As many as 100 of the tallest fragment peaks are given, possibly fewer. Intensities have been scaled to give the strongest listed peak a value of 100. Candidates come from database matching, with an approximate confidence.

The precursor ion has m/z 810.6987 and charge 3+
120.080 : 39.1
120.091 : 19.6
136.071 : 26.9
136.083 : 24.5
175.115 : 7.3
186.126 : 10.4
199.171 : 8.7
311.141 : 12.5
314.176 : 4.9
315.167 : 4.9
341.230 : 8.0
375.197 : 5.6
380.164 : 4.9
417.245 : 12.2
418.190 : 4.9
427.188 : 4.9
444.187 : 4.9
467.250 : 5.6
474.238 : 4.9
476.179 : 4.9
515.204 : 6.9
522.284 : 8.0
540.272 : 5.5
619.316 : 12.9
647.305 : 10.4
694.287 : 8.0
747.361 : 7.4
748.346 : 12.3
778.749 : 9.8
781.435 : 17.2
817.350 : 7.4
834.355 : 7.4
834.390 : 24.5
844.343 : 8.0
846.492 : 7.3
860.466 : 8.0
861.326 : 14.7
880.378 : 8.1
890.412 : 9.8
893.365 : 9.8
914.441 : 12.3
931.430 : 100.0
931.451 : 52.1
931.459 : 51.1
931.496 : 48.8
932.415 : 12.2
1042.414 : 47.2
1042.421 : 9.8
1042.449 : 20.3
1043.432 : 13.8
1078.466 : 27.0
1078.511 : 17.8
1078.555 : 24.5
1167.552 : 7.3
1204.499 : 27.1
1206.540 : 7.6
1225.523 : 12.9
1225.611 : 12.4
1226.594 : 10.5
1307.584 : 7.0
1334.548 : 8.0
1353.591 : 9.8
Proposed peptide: MTTC[Carbamidomethyl]VTGQYYFFPSQSDLER, probability 0.90
Mods: carbamidomethylation on C4
Monoisotopic mass: 2429.0668 Da
Precursor mass error: +3.1 ppm
Explained intensity: 19%
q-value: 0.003
Protein match: Dyp-type peroxidase family protein (T265_07809, A0A075AAE2)
Position in protein: 238-257
Species: Opisthorchis viverrini
Precursor neutral mass: 2429.074 Da
Peak annotations:
- y8, 931.451
- immonium F, 120.080
- y7, 834.390
- y9, 1078.511
- y3, 417.245
- b9, 1042.421
- b6, 694.287
- b11-H2O, 1334.548
- y6, 747.361

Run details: Species sampled: Opisthorchis viverrini. Sample conditions: material: extracellular vesicles pelleting at 15,000 g (microvesicles); extract: EV cargo (luminal) proteins. enzyme=trypsin. Mass spectrometer used: TripleTOF 6600.